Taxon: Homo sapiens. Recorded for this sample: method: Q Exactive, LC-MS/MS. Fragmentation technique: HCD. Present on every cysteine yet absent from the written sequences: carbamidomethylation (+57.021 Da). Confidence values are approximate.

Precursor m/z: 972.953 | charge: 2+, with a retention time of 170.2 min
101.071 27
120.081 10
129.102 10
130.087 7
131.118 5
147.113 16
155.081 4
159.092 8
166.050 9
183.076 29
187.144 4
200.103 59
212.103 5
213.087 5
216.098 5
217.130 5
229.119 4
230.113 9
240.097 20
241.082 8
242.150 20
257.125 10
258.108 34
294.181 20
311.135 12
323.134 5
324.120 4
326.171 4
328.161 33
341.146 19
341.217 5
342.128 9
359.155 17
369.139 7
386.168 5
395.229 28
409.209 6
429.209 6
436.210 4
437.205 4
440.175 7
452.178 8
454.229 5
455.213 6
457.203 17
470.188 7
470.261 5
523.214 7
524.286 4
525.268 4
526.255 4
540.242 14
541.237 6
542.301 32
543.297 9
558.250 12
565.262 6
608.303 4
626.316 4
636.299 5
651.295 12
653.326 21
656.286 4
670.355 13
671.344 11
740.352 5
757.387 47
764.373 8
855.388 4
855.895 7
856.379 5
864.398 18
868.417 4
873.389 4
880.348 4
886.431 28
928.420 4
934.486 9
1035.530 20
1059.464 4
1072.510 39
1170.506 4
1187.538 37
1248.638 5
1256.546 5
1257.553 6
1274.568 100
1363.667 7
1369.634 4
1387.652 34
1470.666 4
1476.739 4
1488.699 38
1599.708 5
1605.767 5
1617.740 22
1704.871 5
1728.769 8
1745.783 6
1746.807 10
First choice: AQQETLSDWESQFTFK (almost certain)
Mods: none
Chemical formula: C87H125N21O30
Matched intensity: 73%
Protein: Membrane-associated progesterone receptor component 1 (PGRMC1, O00264)
Residues: 148-163
Organism: Homo sapiens
Neutral mass: 1943.891 Da
Residues the ladder does not order: A1-Q2
Labelled peaks:
- y10, 1274.568
- b2, 200.103
- y6, 757.387
- y8, 1072.510
- y12, 1488.699
- y9, 1187.538
- y11, 1387.652
- QE internal, 258.108
- b3, 328.161
- y4, 542.301
- b2-NH3, 183.076
- y7, 886.431
- y3, 395.229
- Q immonium, 101.071
- y13, 1617.740
- b6-H2O, 653.326
- QE-H2O internal, 240.097
- y2, 294.181
- QET-H2O internal, 341.146
- y14-H2O 2+, 864.398
- b4, 457.203
- QET internal, 359.155
- y1, 147.113
- b5-H2O, 540.242
- y5, 670.355
- b5, 558.250
- b3-NH3, 311.135
- F immonium, 120.081
- QQ internal, 257.125
- y1-H2O, 129.102
- QE-CO internal, 230.113
- W immonium, 159.092
- y14-NH3, 1728.769
- b4-NH3, 440.175
- y1-NH3, 130.087
- a4, 429.209
- QQE internal, 386.168
- SQ internal, 216.098
- b7-H2O, 740.352
- y7-H2O, 868.417
- b10-H2O, 1170.506
- y4-NH3, 525.268
- b8-H2O, 855.388
- b8, 873.389
- y4-H2O, 524.286
- y15-H2O 2+, 928.420
- b9, 1059.464
- y11-H2O, 1369.634